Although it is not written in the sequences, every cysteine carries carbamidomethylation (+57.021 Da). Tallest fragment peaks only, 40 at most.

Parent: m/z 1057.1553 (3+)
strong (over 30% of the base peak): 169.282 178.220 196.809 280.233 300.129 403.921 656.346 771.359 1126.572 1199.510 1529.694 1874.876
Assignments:
ion	m/z
y6	656.346
y7	771.359
y10	1126.572
b3	300.129
Peptide: NGQCCIADLGLAVMHSQSTNQLDVGNNPR (0.60)
Precursor neutral mass: 3168.444 Da

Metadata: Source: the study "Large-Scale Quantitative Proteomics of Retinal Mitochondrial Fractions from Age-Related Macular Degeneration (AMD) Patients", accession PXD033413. Derived from Homo sapiens. Conditions of this sample: material: retinal pigment epithelium, organelle-enriched fraction; clinical group: no AMD (Minnesota Grading System stage 1). Enzyme used for proteolysis: trypsin. MS/MS acquired on Orbitrap Fusion Lumos.